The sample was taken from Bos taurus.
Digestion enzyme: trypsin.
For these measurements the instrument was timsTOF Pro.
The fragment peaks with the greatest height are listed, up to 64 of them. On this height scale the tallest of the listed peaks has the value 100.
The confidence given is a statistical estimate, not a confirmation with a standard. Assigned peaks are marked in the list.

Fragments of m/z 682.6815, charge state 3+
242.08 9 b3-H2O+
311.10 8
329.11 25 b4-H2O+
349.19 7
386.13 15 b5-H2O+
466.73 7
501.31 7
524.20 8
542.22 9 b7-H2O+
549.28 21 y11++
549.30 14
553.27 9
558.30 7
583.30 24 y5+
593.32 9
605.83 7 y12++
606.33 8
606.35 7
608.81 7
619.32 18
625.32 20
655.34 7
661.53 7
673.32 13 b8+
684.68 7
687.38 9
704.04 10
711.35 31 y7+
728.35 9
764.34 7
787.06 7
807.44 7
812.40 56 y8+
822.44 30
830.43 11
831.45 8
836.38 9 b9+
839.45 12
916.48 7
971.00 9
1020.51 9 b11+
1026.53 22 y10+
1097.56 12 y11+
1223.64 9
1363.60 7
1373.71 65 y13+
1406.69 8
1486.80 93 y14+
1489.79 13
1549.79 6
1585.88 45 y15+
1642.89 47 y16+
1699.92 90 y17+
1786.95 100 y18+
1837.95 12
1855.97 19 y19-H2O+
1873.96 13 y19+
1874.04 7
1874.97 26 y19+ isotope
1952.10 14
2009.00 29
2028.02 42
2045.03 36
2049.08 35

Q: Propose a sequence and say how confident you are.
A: {"DGSSGGVIYLATITGAGVDHR": "almost certain"}

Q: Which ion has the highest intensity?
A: m/z 1786.95 is labelled y18+, which refers to the last 18 residues (SGGVIYLATITGAGVDHR), charge 1+.

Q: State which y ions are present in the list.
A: y5, y7, y8, y10, y11, y12, y13, y14, y15, y16, y17, y18 and y19.

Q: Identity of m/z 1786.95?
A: m/z 1786.95 is assigned as y18+, that is, the last 18 residues (SGGVIYLATITGAGVDHR), charge 1+.

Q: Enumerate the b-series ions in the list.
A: b8, b9 and b11.